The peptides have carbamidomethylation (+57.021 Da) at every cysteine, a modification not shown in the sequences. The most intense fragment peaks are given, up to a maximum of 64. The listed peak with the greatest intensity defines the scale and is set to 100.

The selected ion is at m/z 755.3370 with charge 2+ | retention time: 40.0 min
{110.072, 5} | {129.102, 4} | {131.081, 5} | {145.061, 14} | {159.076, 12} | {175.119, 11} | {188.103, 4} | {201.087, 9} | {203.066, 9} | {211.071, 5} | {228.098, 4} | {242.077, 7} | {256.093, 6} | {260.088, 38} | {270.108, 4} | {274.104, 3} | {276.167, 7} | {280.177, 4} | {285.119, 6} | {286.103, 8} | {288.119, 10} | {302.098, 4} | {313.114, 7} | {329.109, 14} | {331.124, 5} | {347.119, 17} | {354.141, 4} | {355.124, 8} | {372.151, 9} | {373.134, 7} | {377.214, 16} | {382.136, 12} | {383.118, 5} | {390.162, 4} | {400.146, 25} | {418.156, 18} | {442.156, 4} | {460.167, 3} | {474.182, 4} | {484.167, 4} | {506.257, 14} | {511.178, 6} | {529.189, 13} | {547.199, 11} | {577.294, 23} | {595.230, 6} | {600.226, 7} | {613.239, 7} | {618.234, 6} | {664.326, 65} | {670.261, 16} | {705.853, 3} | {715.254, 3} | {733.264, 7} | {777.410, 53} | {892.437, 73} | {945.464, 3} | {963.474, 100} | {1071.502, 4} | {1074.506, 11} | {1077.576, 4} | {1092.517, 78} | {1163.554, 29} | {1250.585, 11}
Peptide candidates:
  SGDSAEADLSAETTR (0.99)
PTMs: none; Mass error: +0.3 ppm; Share of listed intensity explained: 83%; Organism: Phaffia rhodozyma; Order not shown by the fragments: S1-G2
Peak assignments: 175.119 y1, 276.167 y2, 377.214 y3, 506.257 y4, 577.294 y5, 664.326 y6, 777.410 y7, 892.437 y8, 963.474 y9, 1092.517 y10, 1163.554 y11, 1250.585 y12, 145.061 b2, 260.088 b3, 347.119 b4, 418.156 b5, 547.199 b6, 618.234 b7, 733.264 b8, 945.464 y9-H2O, 1074.506 y10-H2O, 242.077 b3-H2O, 329.109 b4-H2O, 400.146 b5-H2O, 529.189 b6-H2O, 600.226 b7-H2O, 715.254 b8-H2O, 390.162 a5, 131.081 internal SA-CO, 159.076 internal SA, 201.087 internal AE, 203.066 internal DS, 256.093 internal DSA-H2O, 270.108 internal SAE-H2O, 274.104 internal DSA, 288.119 internal SAE, 331.124 internal GDSA

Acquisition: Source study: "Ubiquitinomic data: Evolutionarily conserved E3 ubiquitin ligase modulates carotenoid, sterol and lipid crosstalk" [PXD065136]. Taxon: Phaffia rhodozyma. Conditions of this sample: strain: CBS 6938; genotype: wild type; material: cells; time: 12 h culture; extract: K-ε-GG ubiquitin remnant peptide enrichment. Proteolysis: trypsin. Mass spectrometer: Q Exactive HF-X. Fragmentation method: HCD.